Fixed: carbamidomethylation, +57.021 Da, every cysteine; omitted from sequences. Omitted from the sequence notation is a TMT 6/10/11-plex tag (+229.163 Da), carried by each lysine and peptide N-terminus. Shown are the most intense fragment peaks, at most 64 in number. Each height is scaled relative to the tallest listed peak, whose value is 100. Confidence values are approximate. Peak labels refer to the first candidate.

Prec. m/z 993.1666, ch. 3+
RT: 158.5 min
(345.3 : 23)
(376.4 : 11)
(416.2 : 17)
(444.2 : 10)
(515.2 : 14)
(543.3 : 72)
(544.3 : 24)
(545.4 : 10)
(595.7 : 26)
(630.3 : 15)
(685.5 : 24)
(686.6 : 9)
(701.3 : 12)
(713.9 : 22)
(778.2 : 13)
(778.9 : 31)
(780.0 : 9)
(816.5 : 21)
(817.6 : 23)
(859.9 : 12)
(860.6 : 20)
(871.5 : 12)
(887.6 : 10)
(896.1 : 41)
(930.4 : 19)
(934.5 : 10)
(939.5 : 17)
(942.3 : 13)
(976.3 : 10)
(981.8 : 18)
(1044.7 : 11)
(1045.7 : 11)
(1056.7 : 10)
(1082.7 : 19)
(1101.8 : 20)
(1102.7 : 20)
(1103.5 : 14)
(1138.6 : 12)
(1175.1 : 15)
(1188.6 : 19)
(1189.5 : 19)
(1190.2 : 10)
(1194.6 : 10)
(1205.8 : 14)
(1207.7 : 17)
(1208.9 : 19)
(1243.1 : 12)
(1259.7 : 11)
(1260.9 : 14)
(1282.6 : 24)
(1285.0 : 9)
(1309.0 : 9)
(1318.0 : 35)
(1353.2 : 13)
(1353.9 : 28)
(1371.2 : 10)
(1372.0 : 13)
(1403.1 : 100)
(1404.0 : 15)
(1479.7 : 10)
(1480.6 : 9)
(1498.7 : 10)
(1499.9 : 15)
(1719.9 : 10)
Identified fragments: 345.3 y3 +AVR; 416.2 y4 +A; 515.2 y5 +V; 701.3 y7 +AD; 816.5 y8 +D; 1044.7 y10 +DL; 1101.8 y11 +G; 1188.6 y12 +S; 1259.7 y13 +A; 1479.7 y15 +GY; 444.2 b2 +TL; 543.3 b3 +V; 934.5 b6 +PFF; 1207.7 b9 +DSA; 1498.7 b11 +YQ; 859.9 b13++ +GY; 630.3 y6 or y13++; 544.3 b3 13C; 1480.6 y15 13C
Sequence: TLVPFFDSAYQGYASGDLDADVAAVR
Certainty: 99%
PTMs: only the fixed ones | Precursor mass error: +2.4 ppm | Explained intensity: 29% | Cleavages seen: 14 of 25 | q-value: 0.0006 | Organism: Paratrimastix pyriformis | Order taken from the database: T1-L2, P4-F6, D7-A9, Y10-Q11, G12-Y13, D17-L18, A20-D21, A24-R26

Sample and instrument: Taxon: Paratrimastix pyriformis. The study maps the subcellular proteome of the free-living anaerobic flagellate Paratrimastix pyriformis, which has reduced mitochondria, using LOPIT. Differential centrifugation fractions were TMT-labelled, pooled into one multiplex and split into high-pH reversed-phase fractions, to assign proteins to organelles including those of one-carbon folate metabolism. Recorded for this sample: material: cells; tmt channels: differential centrifugation subcellular fractions (LOPIT). Peptides were produced with trypsin as the protease. Tandem mass spectra were obtained on Orbitrap Fusion by means of CID fragmentation. The fragment scans are low resolution (about ±0.5 m/z).